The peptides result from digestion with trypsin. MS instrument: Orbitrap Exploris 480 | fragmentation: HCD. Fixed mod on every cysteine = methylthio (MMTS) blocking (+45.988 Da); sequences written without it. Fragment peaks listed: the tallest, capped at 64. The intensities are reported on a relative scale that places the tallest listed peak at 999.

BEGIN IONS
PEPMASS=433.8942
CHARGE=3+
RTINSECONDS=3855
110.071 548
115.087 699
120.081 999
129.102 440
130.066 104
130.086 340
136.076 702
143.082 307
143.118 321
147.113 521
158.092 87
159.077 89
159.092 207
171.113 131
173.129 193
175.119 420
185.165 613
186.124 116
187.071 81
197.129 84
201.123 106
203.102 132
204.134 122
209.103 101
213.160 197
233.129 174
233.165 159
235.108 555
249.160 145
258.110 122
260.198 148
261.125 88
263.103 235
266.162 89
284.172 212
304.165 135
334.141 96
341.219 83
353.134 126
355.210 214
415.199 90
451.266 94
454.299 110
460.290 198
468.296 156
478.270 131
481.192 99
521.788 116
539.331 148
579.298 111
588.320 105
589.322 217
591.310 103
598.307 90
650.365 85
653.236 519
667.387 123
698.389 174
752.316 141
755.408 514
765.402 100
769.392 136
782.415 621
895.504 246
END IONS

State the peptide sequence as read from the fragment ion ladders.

A precursor at m/z 433.8942 with charge 3+ means a neutral mass of 1298.661 Da.

Starting from water plus a proton (19.018), the y series reads from the C-terminus:
y1 147.113: +128.095 = K
y2 284.172: +137.059 = H
y3 355.210: +71.038 = A
y4 468.296: +113.086 = L/I
y5 539.331: +71.035 = A
y6 667.387: +128.056 = Q
y7 782.415: +115.028 = D
y8 895.504: +113.089 = L/I
From the last y ion up to MH+: 404.16 = unidentified residues

From the N-terminus, the b series, with one proton (1.007) as its origin:
b2 143.082: +142.075 = tentatively A + A
b3 258.110: +115.028 = D

From b 258.110, y 895.504 and the neutral mass: 147.06 = F

Putting the steps together: [142.075]DFLDQALAHK. This is not a full sequence. Mass does not tell L from I, so L stands for either.

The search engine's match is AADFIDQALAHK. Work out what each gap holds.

142.075: AA, 142.074 by calculation
Calculated mass 1298.662 Da; observed 1298.661 Da.

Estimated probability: 0.99
Peak identities: 110.071: imm. H, 115.087: a2, 120.081: imm. F, 129.102: y1-H2O, 130.086: y1-NH3, 143.082: b2, 147.113: y1, 258.110: b3, 266.162: y2-H2O, 284.172: y2, 334.141: ADF internal, 355.210: y3, 451.266: y4-NH3, 468.296: y4, 521.788: y9²⁺, 539.331: y5, 579.298: y10²⁺, 650.365: y6-NH3, 667.387: y6, 782.415: y7, 895.504: y8